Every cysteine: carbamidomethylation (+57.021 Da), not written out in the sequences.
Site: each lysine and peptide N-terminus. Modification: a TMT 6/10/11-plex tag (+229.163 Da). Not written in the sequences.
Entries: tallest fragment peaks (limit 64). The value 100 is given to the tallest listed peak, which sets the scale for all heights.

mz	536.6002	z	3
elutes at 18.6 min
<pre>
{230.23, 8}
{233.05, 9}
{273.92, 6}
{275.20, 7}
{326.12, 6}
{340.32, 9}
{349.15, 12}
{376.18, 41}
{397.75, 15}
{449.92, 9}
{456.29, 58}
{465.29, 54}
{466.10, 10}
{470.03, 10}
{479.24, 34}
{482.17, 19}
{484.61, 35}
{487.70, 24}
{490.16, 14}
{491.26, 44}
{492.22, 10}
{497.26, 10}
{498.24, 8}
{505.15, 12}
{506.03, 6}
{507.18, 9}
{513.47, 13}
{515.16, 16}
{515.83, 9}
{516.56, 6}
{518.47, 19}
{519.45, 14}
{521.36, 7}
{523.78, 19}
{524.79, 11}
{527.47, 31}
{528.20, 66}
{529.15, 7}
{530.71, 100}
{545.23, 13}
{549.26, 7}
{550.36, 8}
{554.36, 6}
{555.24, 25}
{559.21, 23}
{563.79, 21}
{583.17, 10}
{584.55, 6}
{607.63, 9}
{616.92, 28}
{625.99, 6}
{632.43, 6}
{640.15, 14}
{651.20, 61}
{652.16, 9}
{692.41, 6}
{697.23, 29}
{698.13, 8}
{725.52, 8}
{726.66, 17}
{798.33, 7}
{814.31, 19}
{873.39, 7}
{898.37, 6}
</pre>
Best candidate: DHTGGPYCDK (prob. 99%)
Elemental formula: C63[13C]8H108N16[15N]2O22S
Calculated mass: 1606.7815 Da
Precursor mass error: -1.7 ppm
Share of listed intensity explained: 57%
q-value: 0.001
Protein's organism: Homo sapiens
Observed mass: 1606.779 Da
Order taken from the database: none
Labelled peaks:
530.71 → prec-H2O³⁺
651.20 → y3
456.29 → y5²⁺
491.26 → y2
376.18 → y1
484.61 → y6²⁺
479.24 → b7²⁺
697.23 → b5
616.92 → b9²⁺
555.24 → a3
559.21 → b8²⁺
563.79 → y8²⁺
482.17 → b2
814.31 → y4
397.75 → b6²⁺
640.15 → b4
513.47 → y7²⁺
349.15 → b5²⁺
492.22 → y2 iso1
583.17 → b3
652.16 → y3 iso1
340.32 → b5-H2O²⁺
550.36 → b8-H2O²⁺
698.13 → b5 iso1
326.12 → y3²⁺
632.43 → y9²⁺

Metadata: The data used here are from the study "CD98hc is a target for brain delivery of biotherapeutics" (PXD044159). The material is from Homo sapiens. Digestion enzyme: trypsin. Mass spectrometer Orbitrap Fusion, fragmentation CID. Fragment masses are of low resolution, good to about 0.5 m/z.